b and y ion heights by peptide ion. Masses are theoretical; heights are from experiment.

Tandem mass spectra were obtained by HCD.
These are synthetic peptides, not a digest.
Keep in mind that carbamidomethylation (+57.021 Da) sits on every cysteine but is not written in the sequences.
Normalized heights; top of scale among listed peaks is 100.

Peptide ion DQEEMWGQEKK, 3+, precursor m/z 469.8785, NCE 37
147.113|31 <y1+>
244.093|33 <b2+>
275.208|39 <y2+>
295.169|12 <y5++>
373.135|12 <b3+>
388.208|12 <y6++>
404.250|19 <y3+>
453.729|7 <y7++>
502.178|6 <b4+>
532.309|8 <y4+>
589.330|100 <y5+>
775.410|56 <y6+>
906.450|14 <y7+>

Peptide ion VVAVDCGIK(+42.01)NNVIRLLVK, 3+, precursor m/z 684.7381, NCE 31
147.113|4 <y1+>
199.144|28 <b2+>
246.181|6 <y2+>
270.181|16 <b3+>
359.265|2 <y3+>
369.250|1 <b4+>
472.349|2 <y4+>
534.848|1 <y9++>
606.806|5 <b11++>
619.901|5 <y10++>
628.450|5 <y5+>
656.340|2 <b12++>
676.443|3 <y11++>
704.954|12 <y12++>
712.882|2 <b13++>
741.535|4 <y6+>
784.969|27 <y13++>
790.932|1 <b14++>
840.603|1 <y7+>
842.482|49 <y14++>
892.017|27 <y15++>
927.535|100 <y16++>
954.646|3 <y8+>
977.069|9 <y17++>
1068.689|6 <y9+>
1238.794|8 <y10+>
1408.900|2 <y12+>

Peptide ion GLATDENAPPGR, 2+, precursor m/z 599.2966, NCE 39
171.113|41 <b2+>
175.119|14 <y1+>
232.140|6 <y2+>
242.150|10 <b3+>
329.193|19 <y3+>
343.198|2 <b4+>
426.246|100 <y4+>
497.283|27 <y5+>
611.326|29 <y6+>
740.369|28 <y7+>
855.396|30 <y8+>
956.443|26 <y9+>
1027.480|15 <y10+>

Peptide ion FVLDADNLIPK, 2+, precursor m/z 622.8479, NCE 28
147.113|2 <y1+>
244.166|46 <y2+>
247.144|54 <b2+>
357.250|6 <y3+>
360.228|4 <b3+>
475.255|3 <b4+>
499.779|4 <y9++>
584.377|5 <y5+>
699.404|7 <y6+>
770.441|16 <y7+>
885.468|42 <y8+>
888.446|7 <b8+>
998.552|100 <y9+>
1001.530|5 <b9+>
1097.620|5 <y10+>

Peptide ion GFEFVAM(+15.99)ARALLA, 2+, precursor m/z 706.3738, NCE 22
203.139|52 <y2+>
205.097|17 <b2+>
334.140|21 <b3+>
481.208|32 <b4+>
513.247|10 <b9++>
543.361|11 <y5+>
548.766|23 <b10++>
580.277|33 <b5+>
604.329|14 <y11++>
605.308|100 <b11++>
614.398|24 <y6+>
651.314|20 <b6+>
661.850|79 <b12++>
761.434|35 <y7+>
798.349|12 <b7+>
832.471|85 <y8+>
869.386|10 <b8+>
931.539|39 <y9+>
1025.487|12 <b9+>
1078.608|35 <y10+>
1096.524|37 <b10+>
1209.609|80 <b11+>

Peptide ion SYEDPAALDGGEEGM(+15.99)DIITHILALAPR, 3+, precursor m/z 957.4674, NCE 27
175.119|4 <y1+>
251.103|88 <b2+>
272.172|18 <y2+>
343.209|29 <y3+>
380.145|23 <b3+>
445.782|4 <y8++>
456.293|9 <y4+>
495.172|46 <b4+>
496.306|3 <y9++>
527.330|18 <y5+>
552.848|5 <y10++>
592.225|9 <b5+>
609.390|5 <y11++>
640.414|23 <y6+>
663.262|26 <b6+>
666.904|3 <y12++>
734.299|47 <b7+>
753.498|10 <y7+>
768.932|10 <y14++>
833.453|10 <y15++>
847.383|36 <b8+>
890.557|10 <y8+>
897.975|5 <y16++>
926.485|14 <y17++>
954.996|62 <y18++>
962.410|9 <b9+>
991.605|21 <y9+>
1012.510|100 <y19++>
1019.432|4 <b10+>
1069.052|68 <y20++>
1104.570|32 <y21++>
1140.089|13 <y22++>
1188.615|72 <y23++>
1217.773|5 <y11+>
1246.129|18 <y24++>
1310.650|6 <y25++>
1332.800|3 <y12+>
1536.857|3 <y14+>
1908.985|1 <y18+>

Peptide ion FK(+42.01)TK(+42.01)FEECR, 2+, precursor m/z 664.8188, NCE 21
175.119|5 <y1+>
318.181|77 <b2+>
335.150|14 <y2+>
419.229|21 <b3+>
464.192|13 <y3+>
506.232|6 <y7++>
589.334|13 <b4+>
591.285|13 <y8++>
593.235|21 <y4+>
736.403|7 <b5+>
740.303|32 <y5+>
865.445|5 <b6+>
910.409|25 <y6+>
994.488|6 <b7+>
1011.456|100 <y7+>
1154.519|2 <b8+>

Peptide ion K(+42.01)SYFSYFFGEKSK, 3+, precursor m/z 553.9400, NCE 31
147.113|5 <y1+>
234.145|13 <y2+>
258.145|17 <b2+>
274.656|2 <y5++>
348.190|25 <y6++>
362.240|15 <y3+>
421.208|12 <b3+>
421.724|14 <y7++>
491.282|9 <y4+>
503.256|5 <y8++>
546.772|10 <y9++>
548.304|91 <y5+>
568.277|12 <b4+>
620.306|21 <y10++>
655.309|17 <b5+>
695.372|100 <y6+>
701.838|15 <y11++>
745.354|20 <y12++>
757.354|1 <b12++>
818.372|16 <b6+>
842.441|52 <y7+>
965.440|5 <b7+>
1005.504|14 <y8+>
1092.536|22 <y9+>
1239.604|9 <y10+>

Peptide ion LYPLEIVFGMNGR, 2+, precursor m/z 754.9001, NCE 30
175.119|2 <y1+>
277.155|20 <b2+>
346.183|5 <y3+>
374.207|7 <b3+>
477.224|7 <y4+>
534.245|52 <y5+>
616.334|7 <b5+>
616.826|70 <y11++>
681.314|100 <y6+>
698.358|8 <y12++>
729.418|3 <b6+>
780.382|93 <y7+>
893.466|62 <y8+>
1022.509|77 <y9+>
1135.593|27 <y10+>
1232.646|68 <y11+>

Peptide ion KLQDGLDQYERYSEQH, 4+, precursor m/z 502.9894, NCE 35
156.077|100 <y1+>
242.186|5 <b2+>
243.140|2 <b4++>
284.135|3 <y2+>
370.245|12 <b3+>
410.191|5 <y6++>
474.712|16 <y7++>
485.272|8 <b4+>
500.210|2 <y4+>
542.293|31 <b5+>
556.244|29 <y8++>
620.273|9 <y9++>
655.377|8 <b6+>
677.787|18 <y10++>
734.329|2 <y11++>
770.404|6 <b7+>
948.417|2 <y7+>

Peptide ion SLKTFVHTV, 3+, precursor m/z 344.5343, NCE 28
110.071|100 <imm. H>
118.086|29 <y1+>
201.123|29 <b2+>
219.134|45 <y2+>
329.218|3 <b3+>
356.193|79 <y3+>
407.235|33 <b7++>
416.240|32 <y7++>
430.266|22 <b4+>
455.261|39 <y4+>
472.782|6 <y8++>
577.334|6 <b5+>
602.330|24 <y5+>
676.403|17 <b6+>
703.377|60 <y6+>
813.462|5 <b7+>
831.472|6 <y7+>